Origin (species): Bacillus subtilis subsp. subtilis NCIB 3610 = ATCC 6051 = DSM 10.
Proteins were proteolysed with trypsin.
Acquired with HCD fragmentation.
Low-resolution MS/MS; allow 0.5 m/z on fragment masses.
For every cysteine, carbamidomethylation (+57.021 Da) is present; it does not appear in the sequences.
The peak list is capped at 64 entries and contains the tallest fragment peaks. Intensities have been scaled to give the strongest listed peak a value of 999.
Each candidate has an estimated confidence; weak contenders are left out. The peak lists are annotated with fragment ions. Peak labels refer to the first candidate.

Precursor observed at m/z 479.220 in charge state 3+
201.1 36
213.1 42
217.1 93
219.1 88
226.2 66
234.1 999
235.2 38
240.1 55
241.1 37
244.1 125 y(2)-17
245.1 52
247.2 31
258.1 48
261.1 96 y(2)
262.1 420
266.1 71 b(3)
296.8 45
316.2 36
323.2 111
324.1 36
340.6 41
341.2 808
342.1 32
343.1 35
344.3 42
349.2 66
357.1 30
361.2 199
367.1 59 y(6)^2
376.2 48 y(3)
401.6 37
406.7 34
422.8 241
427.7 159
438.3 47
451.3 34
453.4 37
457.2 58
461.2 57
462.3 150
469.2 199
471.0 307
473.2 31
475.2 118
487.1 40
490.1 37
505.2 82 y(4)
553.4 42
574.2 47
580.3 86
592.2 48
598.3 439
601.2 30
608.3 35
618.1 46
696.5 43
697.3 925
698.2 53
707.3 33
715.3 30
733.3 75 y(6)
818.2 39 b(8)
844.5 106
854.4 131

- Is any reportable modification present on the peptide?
  Modifications to report: none.

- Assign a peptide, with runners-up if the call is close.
  AGHPDPQDIEDNK, probability 0.99

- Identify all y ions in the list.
  y2, y3, y4 and y6.

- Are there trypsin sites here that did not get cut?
  It has none.

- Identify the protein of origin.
  Uncharacterized protein YbyB (ybyB, O31441), residues 56 to 68.

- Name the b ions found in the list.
  b3 and b8.